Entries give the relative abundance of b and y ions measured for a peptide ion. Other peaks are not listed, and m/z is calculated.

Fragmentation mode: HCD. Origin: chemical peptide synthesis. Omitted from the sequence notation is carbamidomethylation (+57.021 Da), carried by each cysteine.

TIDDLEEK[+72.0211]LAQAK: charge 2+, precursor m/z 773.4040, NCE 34
BEGIN PEAKS
147.113	18 "y1+"
215.139	76 "b2+"
218.150	49 "y2+"
330.166	31 "b3+"
346.208	34 "y3+"
417.246	89 "y4+"
445.193	41 "b4+"
530.330	47 "y5+"
558.277	4 "b5+"
687.320	8 "b6+"
730.446	41 "y6+"
816.362	3 "b7+"
859.488	54 "y7+"
988.531	68 "y8+"
1016.478	2 "b8+"
1101.615	26 "y9+"
1216.642	24 "y10+"
1328.658	14 "b11+"
1331.669	100 "y11+"
1399.695	3 "b12+"
END PEAKS

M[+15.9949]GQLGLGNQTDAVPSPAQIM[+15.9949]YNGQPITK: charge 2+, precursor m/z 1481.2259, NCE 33
BEGIN PEAKS
147.113	4 "y1+"
205.064	7 "b2+"
248.160	30 "y2+"
333.123	38 "b3+"
446.207	12 "b4+"
458.297	100 "y4+"
503.228	12 "b5+"
616.312	7 "b6+"
643.377	16 "y6+"
673.334	5 "b7+"
757.420	19 "y7+"
787.377	9 "b8+"
915.435	5 "b9+"
920.484	22 "y8+"
1067.519	12 "y9+"
1180.603	8 "y10+"
1202.547	7 "b12+"
1476.752	13 "y13+"
1660.836	30 "y15+"
END PEAKS

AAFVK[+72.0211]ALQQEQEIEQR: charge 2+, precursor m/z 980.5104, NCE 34
BEGIN PEAKS
143.081	3 "b2+"
175.119	33 "y1+"
290.150	57 "b3+"
303.178	39 "y2+"
389.218	18 "b4+"
432.220	41 "y3+"
545.304	20 "y4+"
589.334	21 "b5+"
660.372	22 "b6+"
674.347	14 "y5+"
773.456	10 "b7+"
802.405	26 "y6+"
931.448	32 "y7+"
1059.506	50 "y8+"
1187.565	65 "y9+"
1300.649	70 "y10+"
1371.686	100 "y11+"
1571.802	47 "y12+"
1670.871	8 "y13+"
END PEAKS

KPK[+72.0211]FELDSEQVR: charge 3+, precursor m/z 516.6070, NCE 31
BEGIN PEAKS
175.119	94 "y1+"
201.627	3 "y3++"
213.639	4 "b3++"
226.155	15 "b2+"
266.148	1 "y4++"
274.187	14 "y2+"
287.173	5 "b4++"
351.695	11 "b5++"
402.246	61 "y3+"
423.719	3 "y7++"
426.271	23 "b3+"
465.750	5 "b7++"
488.241	6 "y8++"
509.266	2 "b8++"
531.289	69 "y4+"
573.340	28 "b4+"
618.321	57 "y5+"
702.382	100 "b5+"
733.348	86 "y6+"
815.466	11 "b6+"
846.432	17 "y7+"
930.493	13 "b7+"
975.474	1 "y8+"
1017.525	1 "b8+"
1146.568	2 "b9+"
1274.626	2 "b10+"
END PEAKS

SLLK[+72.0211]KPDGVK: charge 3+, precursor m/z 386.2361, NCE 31
BEGIN PEAKS
147.113	30 "y1+"
152.105	1 "y3++"
201.123	31 "b2+"
246.181	1 "y2+"
257.665	1 "b4++"
258.145	2 "y5++"
303.203	18 "y3+"
314.207	26 "b3+"
322.192	5 "y6++"
418.230	4 "y4+"
422.250	43 "y7++"
478.792	100 "y8++"
514.324	1 "b4+"
515.282	25 "y5+"
535.334	6 "y9++"
643.377	30 "y6+"
843.493	10 "y7+"
911.520	1 "b8+"
END PEAKS

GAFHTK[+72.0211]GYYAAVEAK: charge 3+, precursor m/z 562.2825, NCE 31
BEGIN PEAKS
129.066	10 "b2+"
147.113	65 "y1+"
218.150	45 "y2+"
259.153	5 "y5++"
294.671	7 "y6++"
347.193	19 "y3+"
357.682	2 "b6++"
386.193	5 "b7++"
413.193	10 "b4+"
446.261	30 "y4+"
457.735	4 "y8++"
467.725	13 "b8++"
514.241	5 "b5+"
517.298	71 "y5+"
549.256	4 "b9++"
584.775	2 "b10++"
586.303	2 "y10++"
588.335	100 "y6+"
620.293	1 "b11++"
705.357	3 "y12++"
714.357	10 "b6+"
734.349	9 "b13++"
751.398	53 "y7+"
771.378	50 "b7+"
814.409	1 "y14++"
914.462	5 "y8+"
934.442	52 "b8+"
1097.505	5 "b9+"
END PEAKS